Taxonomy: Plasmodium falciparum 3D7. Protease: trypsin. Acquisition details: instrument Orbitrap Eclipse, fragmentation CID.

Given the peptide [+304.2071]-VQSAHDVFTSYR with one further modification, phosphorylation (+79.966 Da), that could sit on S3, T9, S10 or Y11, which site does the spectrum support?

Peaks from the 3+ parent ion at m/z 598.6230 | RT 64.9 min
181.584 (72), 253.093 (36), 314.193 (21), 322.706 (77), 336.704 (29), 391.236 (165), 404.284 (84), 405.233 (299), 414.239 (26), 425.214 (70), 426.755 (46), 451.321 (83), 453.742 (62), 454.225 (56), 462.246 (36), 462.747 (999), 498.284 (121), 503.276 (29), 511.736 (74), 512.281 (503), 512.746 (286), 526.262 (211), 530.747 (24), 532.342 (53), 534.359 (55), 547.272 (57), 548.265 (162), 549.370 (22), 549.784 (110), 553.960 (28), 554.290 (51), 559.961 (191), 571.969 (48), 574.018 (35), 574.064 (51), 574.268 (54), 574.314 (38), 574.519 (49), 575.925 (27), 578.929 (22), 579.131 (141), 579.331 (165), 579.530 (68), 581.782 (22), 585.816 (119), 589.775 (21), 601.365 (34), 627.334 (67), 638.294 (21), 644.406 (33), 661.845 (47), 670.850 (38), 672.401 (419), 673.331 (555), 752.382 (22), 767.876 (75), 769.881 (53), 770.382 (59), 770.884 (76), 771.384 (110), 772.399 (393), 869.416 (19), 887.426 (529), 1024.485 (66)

The modification is located at S3, i.e. [+304.2071]-VQS[+79.9663]AHDVFTSYR. Agreement with y5 at 673.331, y6 at 772.399 and y7 at 887.426 is found for S3 but not for T9. A fit to y5 at 673.331, y6 at 772.399 and y7 at 887.426 is obtained with S3 and not with S10. The signal assigned to y5 at 673.331, y6 at 772.399 and y7 at 887.426 is compatible with S3 and not with Y11.

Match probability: 99%
Labelled peaks:
425.214 → y3
526.262 → y4
673.331 → y5
772.399 → y6
887.426 → y7
1024.485 → y8
512.746 → y8(2+)
548.265 → y9(2+)
404.284 → b1
532.342 → b2
770.382 → b4
454.225 → b5(2+)
511.736 → b6(2+)
869.416 → y7-H2O
601.365 → b3-H3PO4
672.401 → b4-H3PO4
405.233 → b5-H3PO4(2+)
462.747 → b6-H3PO4(2+)
512.281 → b7-H3PO4(2+)
585.816 → b8-H3PO4(2+)
253.093 → internal-HD